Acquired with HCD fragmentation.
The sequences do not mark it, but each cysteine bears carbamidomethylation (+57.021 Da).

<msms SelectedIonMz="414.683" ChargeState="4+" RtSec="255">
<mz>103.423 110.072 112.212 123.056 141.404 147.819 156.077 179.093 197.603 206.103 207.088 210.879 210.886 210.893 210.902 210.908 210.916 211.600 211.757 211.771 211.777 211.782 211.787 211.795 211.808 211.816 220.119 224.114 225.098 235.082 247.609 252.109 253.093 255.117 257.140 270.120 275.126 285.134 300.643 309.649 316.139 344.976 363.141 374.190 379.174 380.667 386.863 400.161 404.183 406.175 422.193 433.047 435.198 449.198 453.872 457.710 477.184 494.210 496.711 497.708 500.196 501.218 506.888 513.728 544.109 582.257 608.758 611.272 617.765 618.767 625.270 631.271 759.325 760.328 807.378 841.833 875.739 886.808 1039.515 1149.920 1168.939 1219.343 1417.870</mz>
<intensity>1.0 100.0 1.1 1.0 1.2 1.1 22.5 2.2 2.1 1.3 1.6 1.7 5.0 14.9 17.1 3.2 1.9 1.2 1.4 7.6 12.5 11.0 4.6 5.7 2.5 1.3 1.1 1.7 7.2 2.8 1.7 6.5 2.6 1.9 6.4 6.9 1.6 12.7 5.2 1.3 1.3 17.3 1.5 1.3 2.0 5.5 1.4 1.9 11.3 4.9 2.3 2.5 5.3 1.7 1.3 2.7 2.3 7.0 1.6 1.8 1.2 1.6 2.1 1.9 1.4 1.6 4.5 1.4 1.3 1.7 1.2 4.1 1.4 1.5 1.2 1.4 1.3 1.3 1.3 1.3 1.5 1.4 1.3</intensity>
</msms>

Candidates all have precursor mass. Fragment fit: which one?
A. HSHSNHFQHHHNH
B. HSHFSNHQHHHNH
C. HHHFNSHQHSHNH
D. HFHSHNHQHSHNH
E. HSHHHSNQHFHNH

HFHSHNHQHSHNH (D). Matched b and y fragment ions: 6 for A, 7 for B, 13 for C, 18 for D and 5 for E.

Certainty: very high
Assignments: immonium H (110.07), b3^3 (141.40), y1 (156.08), internal HS-H2O (207.09), b3^2 (211.60), internal HS (225.10), y4^2 (247.61), y2-H2O (252.11), y2-NH3 (253.09), b4^2 (255.12), a2 (257.14), y2 (270.12), b2 (285.13), y5^2 (316.14), b6^2 (380.67), b3-H2O (404.18), b3 (422.19), b7^2 (449.20), y4-NH3 (477.18), y4 (494.21), y8-H2O^2 (496.71), y12^3 (506.89), y10-H2O^2 (608.76), y10^2 (617.77), b10^2 (625.27), y5 (631.27), y6 (759.33), b6 (760.33)